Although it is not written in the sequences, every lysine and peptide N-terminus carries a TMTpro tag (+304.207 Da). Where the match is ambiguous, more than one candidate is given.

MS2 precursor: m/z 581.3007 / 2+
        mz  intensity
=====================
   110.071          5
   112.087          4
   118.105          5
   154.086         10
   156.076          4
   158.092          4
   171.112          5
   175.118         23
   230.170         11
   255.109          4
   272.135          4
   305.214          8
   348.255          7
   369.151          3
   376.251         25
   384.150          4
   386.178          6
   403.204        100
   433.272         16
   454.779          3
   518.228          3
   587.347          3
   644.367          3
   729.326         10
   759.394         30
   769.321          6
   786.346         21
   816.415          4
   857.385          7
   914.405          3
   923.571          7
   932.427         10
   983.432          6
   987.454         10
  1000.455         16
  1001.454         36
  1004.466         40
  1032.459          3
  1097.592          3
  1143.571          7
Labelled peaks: {"175.118": "y1+ +R", "403.204": "y4+ +GGN", "518.228": "y5+ +D", "729.326": "y8+ +PGG", "786.346": "y9+ +G", "376.251": "b1+ +A", "433.272": "b2+ +G", "587.347": "b4+ +PG", "644.367": "b5+ +G", "759.394": "b6+ +D", "816.415": "b7+ +G", "158.092": "y1-NH3+", "272.135": "y2-NH3+", "386.178": "y4-NH3+", "769.321": "y9-NH3+", "348.255": "a1+", "384.150": "internal PGGDG", "112.087": "imm. R-NH3", "305.214": "intact tag"}
Proposed peptides:
1. AGPGGDGGNR - 99%
Mods: only the fixed ones
Elemental formula: C40[13C]7H77N15[15N]2O17
Precursor error: +0.8 ppm
Intensity explained: 59%
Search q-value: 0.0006
Protein's organism: Mus musculus
Precursor neutral mass: 1160.587 Da
Cleavage: one end was not made by the enzyme
Order not shown by the fragments: P3-G4, G8-N9

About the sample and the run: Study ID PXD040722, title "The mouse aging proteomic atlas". The sample was sourced from Mus musculus. Recorded for this sample: strain: C57BL/6J; genotype: wild type; mixed in run: ages 6, 15, 24 and 30 months. The digest was prepared with trypsin. Run on Orbitrap Fusion Lumos.